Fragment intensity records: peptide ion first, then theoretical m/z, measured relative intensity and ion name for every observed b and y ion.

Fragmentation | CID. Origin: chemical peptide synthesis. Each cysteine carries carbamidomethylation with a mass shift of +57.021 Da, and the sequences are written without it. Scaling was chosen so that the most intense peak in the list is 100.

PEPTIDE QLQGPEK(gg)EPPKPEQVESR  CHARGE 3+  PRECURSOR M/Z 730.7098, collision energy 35
<pre>
242.150 1 [b2]
262.151 12 [y2]
370.208 3 [b3]
422.712 4 [y7++]
427.230 1 [b4]
486.759 3 [y8++]
490.262 1 [y4]
535.285 4 [y9++]
583.812 100 [y10++]
618.321 4 [y5]
648.333 10 [y11++]
653.325 2 [b6]
673.857 1 [b11++]
722.383 1 [b12++]
769.402 7 [y12++]
833.923 2 [y13++]
844.416 23 [y7]
882.450 36 [y14++]
910.961 52 [y15++]
972.511 2 [y8]
974.990 7 [y16++]
1008.505 9 [b17++]
1024.506 3 [b8]
1069.564 2 [y9]
1166.616 4 [y10]
</pre>

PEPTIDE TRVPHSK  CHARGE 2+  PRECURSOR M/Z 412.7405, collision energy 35
<pre>
147.113 8 [y1]
234.145 43 [y2]
258.156 11 [b2]
296.172 29 [b5++]
339.688 70 [b6++]
357.224 15 [b3]
371.204 4 [y3]
454.277 2 [b4]
468.257 12 [y4]
567.325 9 [y5]
591.336 100 [b5]
678.368 30 [b6]
</pre>

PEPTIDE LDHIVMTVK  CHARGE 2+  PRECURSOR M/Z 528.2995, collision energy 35
<pre>
229.118 1 [b2]
246.181 2 [y2]
347.229 3 [y3]
366.177 15 [b3]
405.713 4 [b7++]
414.244 100 [y7++]
471.758 17 [y8++]
478.269 8 [y4]
479.261 10 [b4]
577.338 32 [y5]
578.330 12 [b5]
690.422 28 [y6]
709.370 3 [b6]
810.418 3 [b7]
827.481 7 [y7]
909.486 4 [b8]
942.508 1 [y8]
</pre>